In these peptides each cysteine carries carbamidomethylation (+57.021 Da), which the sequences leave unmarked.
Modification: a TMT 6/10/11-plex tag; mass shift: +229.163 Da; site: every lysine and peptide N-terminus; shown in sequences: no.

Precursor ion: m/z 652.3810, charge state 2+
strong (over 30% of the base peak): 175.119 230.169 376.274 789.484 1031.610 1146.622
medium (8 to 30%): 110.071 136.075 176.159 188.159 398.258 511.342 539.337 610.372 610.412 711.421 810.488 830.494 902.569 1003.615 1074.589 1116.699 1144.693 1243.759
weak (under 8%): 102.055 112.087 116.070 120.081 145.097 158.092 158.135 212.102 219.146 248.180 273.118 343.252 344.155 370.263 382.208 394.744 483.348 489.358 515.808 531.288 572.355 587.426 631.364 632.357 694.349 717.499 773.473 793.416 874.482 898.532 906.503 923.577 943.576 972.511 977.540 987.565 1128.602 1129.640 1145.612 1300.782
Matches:
  PAIVYGLADR (0.99)
Formula: C57[13C]4H99N14[15N]O16 | Precursor error: -1.9 ppm | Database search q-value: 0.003 | Source protein: NAD-dependent epimerase/dehydratase domain-containing protein (NEMVEDRAFT_v1g182064, A7RUD0) | Location: 176-185 | Residues the ladder does not order: A8-D9
Peak annotations: imm(R-NH3) at 112.09; imm(Y) at 136.08; y1-NH3 at 158.09; y1 at 175.12; tag ion at 230.17; y2-NH3 at 273.12; y3-NH3 at 344.16; a2 at 370.26; b2 at 398.26; a3 at 483.35; b3 at 511.34; y5 at 531.29; b4 at 610.41; y6 at 694.35; b5 at 773.47; y7 at 793.42; b6 at 830.49; y8 at 906.50; b7 at 943.58; y9 at 977.54; b9 at 1129.64

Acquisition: Organism of origin: Nematostella vectensis. Recorded for this sample: material: decellularized mesoglea (extracellular matrix). Protease used: trypsin. Measurements were performed with Q Exactive as the instrument.